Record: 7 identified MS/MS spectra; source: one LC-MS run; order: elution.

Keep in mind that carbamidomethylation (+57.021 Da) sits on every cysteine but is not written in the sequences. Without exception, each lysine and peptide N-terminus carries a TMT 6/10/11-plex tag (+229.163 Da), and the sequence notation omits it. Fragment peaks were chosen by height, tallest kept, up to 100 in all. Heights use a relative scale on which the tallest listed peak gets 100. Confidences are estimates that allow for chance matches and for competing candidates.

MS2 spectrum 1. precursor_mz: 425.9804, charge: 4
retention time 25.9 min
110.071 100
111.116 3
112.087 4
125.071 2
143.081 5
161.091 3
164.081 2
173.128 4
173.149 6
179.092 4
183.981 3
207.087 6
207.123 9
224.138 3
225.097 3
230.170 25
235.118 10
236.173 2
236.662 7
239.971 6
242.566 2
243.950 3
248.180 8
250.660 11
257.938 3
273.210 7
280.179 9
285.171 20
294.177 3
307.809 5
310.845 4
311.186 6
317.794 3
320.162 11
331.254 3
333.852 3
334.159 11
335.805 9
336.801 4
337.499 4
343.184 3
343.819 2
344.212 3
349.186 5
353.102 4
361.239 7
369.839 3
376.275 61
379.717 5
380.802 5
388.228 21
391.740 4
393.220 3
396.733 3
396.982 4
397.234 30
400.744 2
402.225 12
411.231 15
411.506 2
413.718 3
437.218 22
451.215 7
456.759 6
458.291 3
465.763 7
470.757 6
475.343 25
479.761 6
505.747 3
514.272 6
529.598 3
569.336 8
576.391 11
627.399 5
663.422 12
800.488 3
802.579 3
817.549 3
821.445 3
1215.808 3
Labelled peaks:
376.28,y1
475.34,y2
576.39,y3
663.42,y4
400.74,y5++
344.21,b1
250.66,b2++
334.16,b3++
451.22,b5++
391.74,y5-H2O++
569.34,b3-H3PO4
285.17,b3-H3PO4++
402.23,b5-H3PO4++
470.76,b6-H3PO4++
514.27,b7-H3PO4++
207.09,internal HS-H2O
207.12,internal PH-CO
225.10,internal HS
235.12,internal PH
110.07,Imm-H
112.09,Imm-R-NH3
230.17,intact tag
Top hit: NRS[+79.9663]PHHSTVK
Confidence: near certain
Alternative assignments: none close
Elemental formula: C64[13C]8H120N21[15N]2O22P
Precursor mass error: -0.0 ppm
Source protein: Smad nuclear-interacting protein 1 (SNIP1, Q8TAD8)
Residues: 97-106

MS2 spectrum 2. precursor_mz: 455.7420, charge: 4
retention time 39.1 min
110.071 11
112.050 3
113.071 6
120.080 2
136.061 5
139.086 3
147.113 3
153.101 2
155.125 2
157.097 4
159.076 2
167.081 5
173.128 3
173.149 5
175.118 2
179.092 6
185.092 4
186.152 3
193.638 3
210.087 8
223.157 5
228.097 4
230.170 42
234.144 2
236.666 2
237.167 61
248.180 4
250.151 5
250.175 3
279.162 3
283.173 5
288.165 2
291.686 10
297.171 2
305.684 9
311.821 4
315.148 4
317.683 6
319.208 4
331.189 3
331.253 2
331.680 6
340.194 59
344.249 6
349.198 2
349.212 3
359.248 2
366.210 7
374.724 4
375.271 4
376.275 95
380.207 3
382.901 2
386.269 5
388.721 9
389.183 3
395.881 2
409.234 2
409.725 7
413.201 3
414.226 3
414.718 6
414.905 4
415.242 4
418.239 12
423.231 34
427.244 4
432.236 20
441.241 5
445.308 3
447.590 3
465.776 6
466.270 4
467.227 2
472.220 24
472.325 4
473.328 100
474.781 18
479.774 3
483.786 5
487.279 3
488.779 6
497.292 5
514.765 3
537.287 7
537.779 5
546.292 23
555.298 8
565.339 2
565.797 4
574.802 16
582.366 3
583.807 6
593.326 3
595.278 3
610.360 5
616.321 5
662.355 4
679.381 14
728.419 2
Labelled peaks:
376.28,y1
473.33,y2
237.17,y2++
386.27,b1
193.64,b1++
610.36,b3
305.68,b3++
389.18,b4++
595.28,b8++
359.25,y1-NH3
728.42,y5-H2O
297.17,b3-NH3++
679.38,b4-H3PO4
340.19,b4-H3PO4++
388.72,b5-H3PO4++
432.24,b6-H3PO4++
472.22,b6-H2O++
488.78,b7-H3PO4++
546.29,b8-H3PO4++
574.80,b9-H3PO4++
445.31,a2
582.37,a3
157.10,internal PS-CO
159.08,internal GT
167.08,internal PS-H2O
185.09,internal PS
413.20,internal PSID
110.07,Imm-H
230.17,intact tag
Top hit: RSHS[+79.9663]PSIDGTPK
Confidence: near certain
Alternative assignments: none close
Elemental formula: C69[13C]8H129N20[15N]2O26P
Precursor mass error: -0.3 ppm
Source protein: Poly(A) polymerase gamma (PAPOLG, Q9BWT3)
Residues: 645-656

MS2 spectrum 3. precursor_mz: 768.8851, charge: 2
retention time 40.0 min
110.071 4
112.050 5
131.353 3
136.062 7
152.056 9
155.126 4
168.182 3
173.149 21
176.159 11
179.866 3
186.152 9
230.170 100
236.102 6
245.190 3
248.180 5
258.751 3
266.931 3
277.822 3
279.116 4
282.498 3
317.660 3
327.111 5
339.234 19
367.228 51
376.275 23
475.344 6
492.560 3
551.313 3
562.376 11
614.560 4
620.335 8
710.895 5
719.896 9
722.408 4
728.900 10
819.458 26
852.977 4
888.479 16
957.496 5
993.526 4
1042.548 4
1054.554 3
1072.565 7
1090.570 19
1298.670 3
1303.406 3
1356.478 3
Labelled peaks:
376.28,y1
475.34,y2
562.38,y3
722.41,y4
819.46,y5
367.23,b1
551.31,b3
888.48,y6-H3PO4
1072.57,y8-H3PO4
620.34,b4-H3PO4
339.23,a1
719.90,prec-H3PO4++
110.07,Imm-H
230.17,intact tag
Top hit: HPSS[+79.9663]PCSVK
Confidence: near certain
Alternative assignments: none close
Elemental formula: C57[13C]8H108N15[15N]2O21PS
Precursor mass error: -1.1 ppm
Source protein: Bromodomain-containing protein 1 (BRD1, O95696)
Residues: 15-23

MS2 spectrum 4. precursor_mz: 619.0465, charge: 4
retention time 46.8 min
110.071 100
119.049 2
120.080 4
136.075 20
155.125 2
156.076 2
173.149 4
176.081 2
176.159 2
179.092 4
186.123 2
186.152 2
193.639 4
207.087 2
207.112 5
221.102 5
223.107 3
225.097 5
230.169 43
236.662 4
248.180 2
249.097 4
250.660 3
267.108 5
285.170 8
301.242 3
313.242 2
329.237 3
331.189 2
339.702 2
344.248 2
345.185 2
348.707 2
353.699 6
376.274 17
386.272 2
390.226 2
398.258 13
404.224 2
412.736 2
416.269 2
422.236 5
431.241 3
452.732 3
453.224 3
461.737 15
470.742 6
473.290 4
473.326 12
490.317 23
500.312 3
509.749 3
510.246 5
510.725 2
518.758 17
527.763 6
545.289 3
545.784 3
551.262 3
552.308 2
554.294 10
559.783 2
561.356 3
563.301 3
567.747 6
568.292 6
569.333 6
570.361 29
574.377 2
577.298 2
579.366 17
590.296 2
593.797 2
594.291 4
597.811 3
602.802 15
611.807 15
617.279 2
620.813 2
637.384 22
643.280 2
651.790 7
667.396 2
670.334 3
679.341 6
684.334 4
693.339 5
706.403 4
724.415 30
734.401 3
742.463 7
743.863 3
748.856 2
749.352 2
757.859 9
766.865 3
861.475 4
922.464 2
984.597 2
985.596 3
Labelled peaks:
376.27,y1
490.32,y2
637.38,y3
724.42,y4
861.48,y5
431.24,y5++
577.30,y7++
620.81,y8++
386.27,b1
193.64,b1++
500.31,b2
250.66,b2++
510.73,b6++
567.75,b7++
617.28,b8++
473.29,y2-NH3
706.40,y4-H2O
422.24,y5-H2O++
569.33,b3-H3PO4
285.17,b3-H3PO4++
353.70,b4-H3PO4++
404.22,b5-H3PO4++
922.46,b6-H3PO4
461.74,b6-H3PO4++
518.76,b7-H3PO4++
568.29,b8-H3PO4++
611.81,b9-H3PO4++
651.79,b9-H2O++
693.34,b10-H3PO4++
757.86,b11-H3PO4++
207.09,internal HS-H2O
225.10,internal HS
249.10,internal EH-H2O
267.11,internal EH
110.07,Imm-H
120.08,Imm-F
136.08,Imm-Y
230.17,intact tag
Top hit: RNS[+79.9663]HTDNVSYEHSFNK
Confidence: near certain
Alternative assignments: none close
Elemental formula: C97[13C]8H160N29[15N]2O36P
Precursor mass error: -0.8 ppm
Source protein: Adhesion G-protein coupled receptor G6 (ADGRG6, Q86SQ4)
Residues: 1187-1202

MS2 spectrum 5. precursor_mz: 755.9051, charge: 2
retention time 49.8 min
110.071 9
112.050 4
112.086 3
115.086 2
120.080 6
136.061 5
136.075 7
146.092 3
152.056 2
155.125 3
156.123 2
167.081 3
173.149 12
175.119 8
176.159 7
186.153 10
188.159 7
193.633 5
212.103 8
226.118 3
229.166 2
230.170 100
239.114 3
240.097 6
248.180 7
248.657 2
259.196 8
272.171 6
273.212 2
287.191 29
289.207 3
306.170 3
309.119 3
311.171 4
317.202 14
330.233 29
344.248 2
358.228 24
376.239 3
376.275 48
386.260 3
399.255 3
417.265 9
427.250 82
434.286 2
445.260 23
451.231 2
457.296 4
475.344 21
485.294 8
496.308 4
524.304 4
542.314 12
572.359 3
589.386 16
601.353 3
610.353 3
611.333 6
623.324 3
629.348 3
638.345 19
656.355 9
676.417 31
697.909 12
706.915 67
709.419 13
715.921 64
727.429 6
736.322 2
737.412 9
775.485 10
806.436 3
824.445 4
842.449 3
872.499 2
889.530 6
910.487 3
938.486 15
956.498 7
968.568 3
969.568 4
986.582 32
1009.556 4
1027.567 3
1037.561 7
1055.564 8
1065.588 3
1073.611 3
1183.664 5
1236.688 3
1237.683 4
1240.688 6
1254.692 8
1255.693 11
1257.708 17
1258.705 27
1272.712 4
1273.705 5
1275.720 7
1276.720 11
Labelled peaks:
376.28,y1
475.34,y2
589.39,y3
676.42,y4
775.49,y5
889.53,y6
986.58,y7
287.19,b1
358.23,b2
736.32,b5
572.36,y3-NH3
872.50,y6-NH3
968.57,y7-H2O
427.25,b3-H3PO4
524.30,b4-H3PO4
638.35,b5-H3PO4
737.41,b6-H3PO4
824.45,b7-H3PO4
938.49,b8-H3PO4
1037.56,b9-H3PO4
259.20,a1
330.23,a2
706.92,prec-H3PO4++
212.10,internal PN
311.17,internal PNV
230.17,intact tag
Top hit: GAS[+79.9663]PNVSNVK
Confidence: near certain
Alternative assignments: none close
Elemental formula: C56[13C]8H110N15[15N]2O22P
Precursor mass error: -0.1 ppm
Source protein: Ankyrin-1 (ANK1, P16157)
Residues: 427-436

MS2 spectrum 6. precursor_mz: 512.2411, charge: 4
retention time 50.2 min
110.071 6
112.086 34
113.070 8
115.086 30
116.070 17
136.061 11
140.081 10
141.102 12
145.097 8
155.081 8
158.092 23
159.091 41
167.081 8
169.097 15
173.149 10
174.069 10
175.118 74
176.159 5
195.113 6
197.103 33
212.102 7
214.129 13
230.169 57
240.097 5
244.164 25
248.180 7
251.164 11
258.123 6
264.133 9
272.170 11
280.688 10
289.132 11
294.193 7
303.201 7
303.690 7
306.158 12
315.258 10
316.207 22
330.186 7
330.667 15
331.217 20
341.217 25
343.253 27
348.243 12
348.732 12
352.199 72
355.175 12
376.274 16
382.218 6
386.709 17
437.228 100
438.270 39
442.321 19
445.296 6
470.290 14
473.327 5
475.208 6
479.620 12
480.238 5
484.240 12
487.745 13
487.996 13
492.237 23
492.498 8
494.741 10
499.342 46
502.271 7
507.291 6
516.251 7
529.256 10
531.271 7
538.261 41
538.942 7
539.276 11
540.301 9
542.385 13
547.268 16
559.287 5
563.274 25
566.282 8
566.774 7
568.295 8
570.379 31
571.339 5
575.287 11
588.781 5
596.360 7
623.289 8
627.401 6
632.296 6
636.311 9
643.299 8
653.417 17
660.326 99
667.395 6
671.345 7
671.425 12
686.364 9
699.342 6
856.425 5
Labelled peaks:
175.12,y1
306.16,y2
492.24,y3
563.27,y4
660.33,y5
330.67,y5++
437.23,y7++
494.74,y8++
538.26,y9++
588.78,y10++
331.22,b1
244.16,b2++
352.20,b4++
158.09,y1-NH3
289.13,y2-NH3
475.21,y3-NH3
643.30,y5-NH3
856.43,y7-NH3
529.26,y9-H2O++
623.29,y11-H3PO4++
470.29,b2-NH3
571.34,b3-NH3
686.36,b4-NH3
386.71,b5-H3PO4++
566.77,b9-H3PO4++
487.75,prec-H3PO4++++
141.10,internal PA-CO
169.10,internal PA
214.13,internal GR
258.12,internal AW
355.18,internal PAW
382.22,internal GRPA
112.09,Imm-R-NH3
159.09,Imm-W
230.17,intact tag
488.00,prec-H3PO4++++ M+1
Top hit: TRTDS[+79.9663]TSDGRPAWMR
Confidence: very likely
Alternative assignments: TRTDSTS[+79.9663]DGRPAWMR - long shot
Too few site-determining ions to place the modification firmly.
Elemental formula: C78[13C]4H134N26[15N]O30PS
Precursor mass error: +0.0 ppm
Source protein: Cytoplasmic dynein 1 heavy chain 1 (DYNC1H1, Q14204)
Residues: 4364-4378

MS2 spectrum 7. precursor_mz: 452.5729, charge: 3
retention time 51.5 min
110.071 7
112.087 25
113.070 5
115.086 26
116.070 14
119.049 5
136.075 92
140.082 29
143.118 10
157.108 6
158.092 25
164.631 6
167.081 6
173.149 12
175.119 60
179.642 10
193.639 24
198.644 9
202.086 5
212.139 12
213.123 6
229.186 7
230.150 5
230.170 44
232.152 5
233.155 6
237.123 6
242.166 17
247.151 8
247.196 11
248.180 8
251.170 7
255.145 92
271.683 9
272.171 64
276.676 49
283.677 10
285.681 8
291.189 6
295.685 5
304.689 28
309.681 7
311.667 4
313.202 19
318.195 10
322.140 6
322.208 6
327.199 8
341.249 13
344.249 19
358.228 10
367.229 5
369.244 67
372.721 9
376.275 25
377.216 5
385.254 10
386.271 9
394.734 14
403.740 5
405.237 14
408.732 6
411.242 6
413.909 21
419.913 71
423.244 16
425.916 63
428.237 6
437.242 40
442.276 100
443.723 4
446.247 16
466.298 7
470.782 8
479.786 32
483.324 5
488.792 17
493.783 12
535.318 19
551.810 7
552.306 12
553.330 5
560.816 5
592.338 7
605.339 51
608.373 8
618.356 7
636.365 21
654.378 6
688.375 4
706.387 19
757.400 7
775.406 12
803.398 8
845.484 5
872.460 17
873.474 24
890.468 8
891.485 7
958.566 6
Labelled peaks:
175.12,y1
272.17,y2
385.25,y3
442.28,y4
605.34,y5
706.39,y6
386.27,b1
193.64,b1++
483.32,b2
242.17,b2++
157.11,y1-H2O
158.09,y1-NH3
255.15,y2-NH3
688.38,y6-H2O
775.41,y7-H3PO4
872.46,y8-H3PO4
466.30,b2-NH3
276.68,b3-H3PO4++
327.20,b4-H3PO4++
408.73,b5-H3PO4++
873.47,b6-H3PO4
437.24,b6-H3PO4++
493.78,b7-H3PO4++
419.91,prec-H3PO4+++
322.14,internal TYG
112.09,Imm-R-NH3
136.08,Imm-Y
230.17,intact tag
Top hit: RPS[+79.9663]TYGIPR
Confidence: very likely
Alternative assignments: none close
Elemental formula: C54[13C]4H96N16[15N]O18P
Precursor mass error: +0.5 ppm
Source protein: General transcription factor II-I (GTF2I, P78347)
Residues: 410-418

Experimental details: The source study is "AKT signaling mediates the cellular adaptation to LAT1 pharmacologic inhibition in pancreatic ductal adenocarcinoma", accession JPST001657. Taxon: Homo sapiens. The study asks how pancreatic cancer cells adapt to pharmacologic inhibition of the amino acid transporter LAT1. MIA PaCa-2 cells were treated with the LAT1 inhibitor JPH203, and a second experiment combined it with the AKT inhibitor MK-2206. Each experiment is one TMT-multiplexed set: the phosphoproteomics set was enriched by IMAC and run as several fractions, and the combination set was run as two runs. Protein digestion was performed with trypsin. Acquired on Q Exactive.